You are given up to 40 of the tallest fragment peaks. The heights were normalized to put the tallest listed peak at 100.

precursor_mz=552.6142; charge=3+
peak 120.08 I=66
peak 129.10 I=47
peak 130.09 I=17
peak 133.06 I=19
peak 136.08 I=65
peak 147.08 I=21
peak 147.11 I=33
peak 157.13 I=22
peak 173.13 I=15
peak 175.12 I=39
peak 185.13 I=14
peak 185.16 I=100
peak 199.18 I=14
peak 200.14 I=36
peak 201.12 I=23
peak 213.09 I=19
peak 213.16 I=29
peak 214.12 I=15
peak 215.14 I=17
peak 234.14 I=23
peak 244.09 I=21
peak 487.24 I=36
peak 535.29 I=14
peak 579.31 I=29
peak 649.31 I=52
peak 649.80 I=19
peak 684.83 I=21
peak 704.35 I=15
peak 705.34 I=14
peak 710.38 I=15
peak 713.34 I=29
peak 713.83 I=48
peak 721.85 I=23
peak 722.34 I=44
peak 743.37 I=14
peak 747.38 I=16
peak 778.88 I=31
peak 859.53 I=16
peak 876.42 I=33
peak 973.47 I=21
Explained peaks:
- y1 +K, 147.11
- y2 +S, 234.14
- y5 +PTF, 579.31
- y12(2+), 722.34
- y13(2+) +L, 778.88
- b2 +VL, 213.16
- y1-H2O, 129.10
- y1-NH3, 130.09
- y11-H2O(2+), 649.31
- y12-H2O(2+), 713.34
- y12-NH3(2+), 713.83
- a2, 185.16
- internal-LT, 215.14
- internal-DQ, 244.09
- immonium F, 120.08
Interpretation: VLQQLTDQEPTFSK, carrying a sodium ion in place of a proton (+21.982 Da) at an undetermined site
Confidence in the match: 0.40
Could also be: none of these - 0.60

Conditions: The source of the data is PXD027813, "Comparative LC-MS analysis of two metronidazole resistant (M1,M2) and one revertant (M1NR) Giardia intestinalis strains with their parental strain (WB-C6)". Taxonomy: Giardia lamblia ATCC 50803. Conditions of this sample: material: trophozoite cells; medium: TYI-S-33; strain: WB-C6; genotype: parental, metronidazole sensitive. Proteolysis: trypsin. Peptides were fragmented with HCD and the spectra were recorded on Q Exactive Plus.